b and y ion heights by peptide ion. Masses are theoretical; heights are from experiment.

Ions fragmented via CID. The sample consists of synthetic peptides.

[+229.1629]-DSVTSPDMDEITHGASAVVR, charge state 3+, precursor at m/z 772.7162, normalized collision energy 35
picco 274.187 int. 3 y2
picco 301.685 int. 4 y6²⁺
picco 330.195 int. 1 y7²⁺
picco 345.197 int. 8 b1
picco 373.256 int. 3 y3
picco 398.725 int. 23 y8²⁺
picco 432.229 int. 4 b2
picco 444.293 int. 4 y4
picco 449.249 int. 13 y9²⁺
picco 505.791 int. 11 y10²⁺
picco 531.298 int. 35 b3
picco 570.312 int. 23 y11²⁺
picco 602.362 int. 27 y6
picco 627.826 int. 73 y12²⁺
picco 632.345 int. 21 b4
picco 659.383 int. 100 y7
picco 693.346 int. 51 y13²⁺
picco 719.377 int. 67 b5
picco 750.859 int. 24 y14²⁺
picco 796.442 int. 59 y8
picco 799.386 int. 16 y15²⁺
picco 816.430 int. 5 b6
picco 829.383 int. 19 b13²⁺
picco 857.893 int. 11 b14²⁺
picco 893.425 int. 27 y17²⁺
picco 897.490 int. 65 y9
picco 931.457 int. 44 b7
picco 936.928 int. 5 b16²⁺
picco 942.960 int. 9 y18²⁺
picco 972.446 int. 16 b17²⁺
picco 986.476 int. 8 y19²⁺
picco 1010.574 int. 15 y10
picco 1021.981 int. 20 b18²⁺
picco 1062.497 int. 15 b8
picco 1071.515 int. 27 b19²⁺
picco 1139.617 int. 4 y11
picco 1177.524 int. 19 b9
picco 1254.644 int. 7 y12
picco 1306.567 int. 17 b10
picco 1419.651 int. 9 b11
picco 1520.699 int. 5 b12

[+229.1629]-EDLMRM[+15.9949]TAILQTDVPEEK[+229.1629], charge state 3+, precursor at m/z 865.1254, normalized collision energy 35
picco 366.210 int. 9 y4²⁺
picco 376.276 int. 17 y1
picco 473.258 int. 9 y6²⁺
picco 474.240 int. 17 b2
picco 505.318 int. 13 y2
picco 634.361 int. 9 y3
picco 653.838 int. 9 b9²⁺
picco 710.380 int. 13 b10²⁺
picco 731.414 int. 100 y4
picco 774.410 int. 26 b11²⁺
picco 786.938 int. 4 y12²⁺
picco 824.934 int. 17 b12²⁺
picco 830.482 int. 43 y5
picco 882.447 int. 74 b13²⁺
picco 931.981 int. 65 b14²⁺
picco 945.509 int. 13 y6
picco 1045.029 int. 9 b16²⁺
picco 1046.557 int. 17 y7
picco 1060.568 int. 17 y16²⁺
picco 1109.550 int. 9 b17²⁺
picco 1118.082 int. 4 y17²⁺
picco 1174.615 int. 9 y8
picco 1572.868 int. 4 y12

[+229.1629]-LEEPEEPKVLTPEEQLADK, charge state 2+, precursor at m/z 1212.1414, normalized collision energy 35
picco 343.254 int. 4 b1
picco 472.297 int. 31 b2
picco 572.298 int. 1 y10²⁺
picco 574.320 int. 5 y5
picco 601.339 int. 79 b3
picco 621.832 int. 1 y11²⁺
picco 697.392 int. 2 b10²⁺
picco 698.392 int. 5 b4
picco 703.362 int. 1 y6
picco 734.406 int. 3 y13²⁺
picco 747.916 int. 1 b11²⁺
picco 827.435 int. 39 b5
picco 832.405 int. 1 y7
picco 863.449 int. 1 y15²⁺
picco 911.975 int. 3 y16²⁺
picco 925.485 int. 3 b14²⁺
picco 929.457 int. 10 y8
picco 956.477 int. 100 b6
picco 976.497 int. 2 y17²⁺
picco 989.515 int. 2 b15²⁺
picco 1030.505 int. 1 y9
picco 1041.018 int. 4 y18²⁺
picco 1046.057 int. 3 b16²⁺
picco 1053.530 int. 12 b7
picco 1081.575 int. 4 b17²⁺
picco 1139.089 int. 3 b18²⁺
picco 1143.589 int. 3 y10
picco 1181.625 int. 6 b8
picco 1280.694 int. 1 b9
picco 1370.753 int. 4 y12
picco 1467.805 int. 87 y13
picco 1596.848 int. 12 y14
picco 1725.891 int. 2 y15
picco 1822.943 int. 41 y16
picco 1951.986 int. 7 y17

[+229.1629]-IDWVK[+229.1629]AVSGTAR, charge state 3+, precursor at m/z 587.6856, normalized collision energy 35
picco 175.119 int. 2 y1
picco 343.254 int. 17 b1
picco 404.225 int. 2 y4
picco 458.281 int. 60 b2
picco 491.257 int. 5 y5
picco 509.814 int. 9 y8²⁺
picco 550.847 int. 25 b5²⁺
picco 559.348 int. 10 y9²⁺
picco 635.900 int. 21 b7²⁺
picco 644.361 int. 9 b3
picco 652.388 int. 100 y10²⁺
picco 661.363 int. 7 y7
picco 679.416 int. 9 b8²⁺
picco 707.927 int. 7 b9²⁺
picco 709.901 int. 23 y11²⁺
picco 743.429 int. 4 b4
picco 758.450 int. 16 b10²⁺
picco 793.969 int. 16 b11²⁺
picco 1018.621 int. 2 y8

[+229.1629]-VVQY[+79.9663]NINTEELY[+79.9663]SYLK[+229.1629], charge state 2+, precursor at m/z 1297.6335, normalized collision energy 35
picco 376.276 int. 32 y1
picco 428.307 int. 33 b2
picco 489.360 int. 30 y2
picco 556.366 int. 40 b3
picco 652.423 int. 25 y3
picco 677.331 int. 3 y8²⁺
picco 727.854 int. 2 y9²⁺
picco 739.455 int. 62 y4
picco 784.876 int. 3 y10²⁺
picco 799.395 int. 25 b4
picco 841.418 int. 1 y11²⁺
picco 898.439 int. 6 y12²⁺
picco 913.438 int. 61 b5
picco 982.485 int. 50 y5
picco 1019.954 int. 14 y13²⁺
picco 1026.522 int. 100 b6
picco 1083.984 int. 5 y14²⁺
picco 1095.569 int. 68 y6
picco 1133.518 int. 11 y15²⁺
picco 1140.565 int. 85 b7
picco 1224.611 int. 25 y7
picco 1241.613 int. 40 b8
picco 1353.654 int. 24 y8
picco 1370.656 int. 50 b9
picco 1454.702 int. 61 y9
picco 1499.698 int. 45 b10
picco 1568.745 int. 69 y10
picco 1612.782 int. 33 b11
picco 1681.829 int. 31 y11
picco 1795.872 int. 27 y12
picco 1855.812 int. 29 b12
picco 1942.844 int. 2 b13

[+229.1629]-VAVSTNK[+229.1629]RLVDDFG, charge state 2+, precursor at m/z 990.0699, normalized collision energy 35
picco 329.239 int. 3 b1
picco 400.276 int. 5 b2
picco 499.344 int. 3 b3
picco 586.376 int. 3 b4
picco 657.917 int. 5 b8²⁺
picco 687.424 int. 2 b5
picco 697.385 int. 2 y10²⁺
picco 714.459 int. 5 b9²⁺
picco 740.901 int. 1 y11²⁺
picco 763.993 int. 10 b10²⁺
picco 790.436 int. 2 y12²⁺
picco 801.467 int. 8 b6
picco 821.415 int. 79 y7
picco 825.954 int. 3 y13²⁺
picco 879.020 int. 100 b12²⁺
picco 952.554 int. 11 b13²⁺
picco 1158.725 int. 2 b7
picco 1178.673 int. 1 y8
picco 1292.716 int. 1 y9
picco 1480.796 int. 3 y11
picco 1579.864 int. 1 y12
picco 1650.901 int. 3 y13

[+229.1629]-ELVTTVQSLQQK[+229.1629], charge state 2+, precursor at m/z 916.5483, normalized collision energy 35
picco 359.213 int. 62 b1
picco 376.276 int. 41 y1
picco 472.297 int. 67 b2
picco 504.334 int. 25 y2
picco 571.365 int. 75 b3
picco 632.393 int. 34 y3
picco 672.413 int. 39 b4
picco 737.446 int. 7 y11²⁺
picco 745.477 int. 30 y4
picco 773.461 int. 50 b5
picco 832.509 int. 62 y5
picco 872.529 int. 47 b6
picco 960.568 int. 93 y6
picco 1000.588 int. 37 b7
picco 1059.636 int. 50 y7
picco 1087.620 int. 19 b8
picco 1160.684 int. 50 y8
picco 1200.704 int. 8 b9
picco 1261.731 int. 100 y9
picco 1328.762 int. 16 b10
picco 1360.800 int. 39 y10
picco 1456.821 int. 22 b11
picco 1473.884 int. 30 y11

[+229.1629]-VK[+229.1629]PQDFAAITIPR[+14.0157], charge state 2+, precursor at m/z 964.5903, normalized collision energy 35
picco 286.187 int. 6 y2
picco 329.239 int. 8 b1
picco 500.319 int. 6 y4
picco 509.290 int. 2 y9²⁺
picco 573.319 int. 5 y10²⁺
picco 587.355 int. 5 b6²⁺
picco 613.403 int. 6 y5
picco 622.874 int. 23 b7²⁺
picco 658.392 int. 73 b8²⁺
picco 684.440 int. 6 y6
picco 686.497 int. 74 b2
picco 714.934 int. 45 b9²⁺
picco 755.477 int. 6 y7
picco 783.549 int. 3 b3
picco 800.475 int. 52 y12²⁺
picco 822.000 int. 11 b11²⁺
picco 870.527 int. 5 b12²⁺
picco 902.546 int. 100 y8
picco 911.608 int. 8 b4
picco 1017.573 int. 5 y9
picco 1026.635 int. 90 b5
picco 1145.631 int. 1 y10
picco 1173.703 int. 4 b6
picco 1242.684 int. 54 y11
picco 1244.740 int. 71 b7
picco 1315.777 int. 9 b8
picco 1428.861 int. 5 b9
picco 1529.909 int. 4 b10
picco 1599.942 int. 5 y12
picco 1642.993 int. 4 b11

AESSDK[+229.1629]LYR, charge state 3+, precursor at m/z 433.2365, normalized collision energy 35
picco 175.119 int. 2 y1
picco 201.087 int. 12 b2
picco 288.119 int. 1 b3
picco 338.182 int. 3 y2
picco 404.766 int. 4 y4²⁺
picco 451.266 int. 3 y3
picco 462.279 int. 4 y5²⁺
picco 480.764 int. 1 b7²⁺
picco 505.795 int. 6 y6²⁺
picco 549.311 int. 100 y7²⁺
picco 562.295 int. 2 b8²⁺
picco 613.833 int. 2 y8²⁺

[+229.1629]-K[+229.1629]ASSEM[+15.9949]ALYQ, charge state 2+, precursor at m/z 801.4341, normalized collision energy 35
picco 310.140 int. 6 y2
picco 481.290 int. 6 b5²⁺
picco 554.807 int. 9 b6²⁺
picco 587.428 int. 4 b1
picco 590.326 int. 41 b7²⁺
picco 646.868 int. 100 b8²⁺
picco 728.400 int. 89 b9²⁺
picco 961.572 int. 6 b5
picco 1108.607 int. 2 b6
picco 1179.644 int. 4 b7
picco 1292.728 int. 9 b8
picco 1455.792 int. 2 b9

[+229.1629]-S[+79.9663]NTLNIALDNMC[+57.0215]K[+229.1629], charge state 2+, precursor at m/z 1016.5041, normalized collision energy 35
picco 376.276 int. 25 y1
picco 397.169 int. 4 b1
picco 505.254 int. 3 y6²⁺
picco 511.211 int. 2 b2
picco 536.306 int. 10 y2
picco 612.259 int. 6 b3
picco 654.336 int. 2 y9²⁺
picco 667.347 int. 8 y3
picco 710.878 int. 3 y10²⁺
picco 725.343 int. 5 b4
picco 761.402 int. 3 y11²⁺
picco 781.390 int. 74 y4
picco 818.423 int. 5 y12²⁺
picco 839.386 int. 12 b5
picco 896.417 int. 42 y5
picco 952.470 int. 100 b6
picco 1009.501 int. 5 y6
picco 1023.507 int. 3 b7
picco 1080.538 int. 41 y7
picco 1136.591 int. 11 b8
picco 1193.622 int. 12 y8
picco 1251.618 int. 32 b9
picco 1307.665 int. 25 y9
picco 1365.661 int. 4 b10
picco 1420.749 int. 6 y10
picco 1496.702 int. 3 b11
picco 1521.797 int. 3 y11
picco 1635.840 int. 7 y12
picco 1656.732 int. 4 b12

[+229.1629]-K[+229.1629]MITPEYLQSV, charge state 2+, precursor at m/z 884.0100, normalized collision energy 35
picco 333.177 int. 2 y3
picco 579.852 int. 14 b6²⁺
picco 587.428 int. 4 b1
picco 661.383 int. 34 b7²⁺
picco 718.469 int. 48 b2
picco 781.954 int. 100 b9²⁺
picco 825.470 int. 47 b10²⁺
picco 831.553 int. 10 b3
picco 835.420 int. 13 y7
picco 932.600 int. 23 b4
picco 936.467 int. 4 y8
picco 1158.696 int. 5 b6
picco 1321.759 int. 7 b7
picco 1434.843 int. 12 b8